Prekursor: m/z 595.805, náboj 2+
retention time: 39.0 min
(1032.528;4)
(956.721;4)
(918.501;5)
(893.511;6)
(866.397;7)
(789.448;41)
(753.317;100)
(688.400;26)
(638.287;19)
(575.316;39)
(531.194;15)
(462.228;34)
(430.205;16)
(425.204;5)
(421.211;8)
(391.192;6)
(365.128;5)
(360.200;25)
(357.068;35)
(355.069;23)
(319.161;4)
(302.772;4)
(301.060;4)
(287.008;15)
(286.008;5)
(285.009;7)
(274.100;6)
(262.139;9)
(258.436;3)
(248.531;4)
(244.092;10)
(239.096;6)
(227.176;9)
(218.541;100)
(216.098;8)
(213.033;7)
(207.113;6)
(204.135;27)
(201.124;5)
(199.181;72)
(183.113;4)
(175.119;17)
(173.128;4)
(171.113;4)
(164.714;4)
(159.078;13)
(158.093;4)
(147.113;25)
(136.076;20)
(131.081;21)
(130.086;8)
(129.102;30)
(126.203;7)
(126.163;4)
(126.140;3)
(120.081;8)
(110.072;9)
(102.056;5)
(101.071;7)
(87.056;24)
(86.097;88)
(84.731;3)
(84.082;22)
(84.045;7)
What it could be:
1) SANETLIASER (prob. 0.99)
Molecular formula: C48H83N15O20 | Calculated mass: 1189.5939 Da | Bonds covered: 8 of 10 | Protein: SAXO downstream of blistered (Sdb, A1Z9M5)
Peak identities:
m/z 86.097: imm(L/I)
m/z 789.448: y7
m/z 575.316: y5
m/z 462.228: y4
m/z 688.400: y6
m/z 87.056: imm(N)
m/z 131.081: a2
m/z 175.119: y1
m/z 159.078: b2
m/z 84.045: imm(E-H2O)
m/z 391.192: y3
m/z 102.056: imm(E)
m/z 918.501: y8
m/z 1032.528: y9
m/z 158.093: y1-NH3

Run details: Taxon: Drosophila melanogaster. Sample details: material: flight muscle. Proteins were digested with trypsin. Acquired on Q Exactive HF with HCD.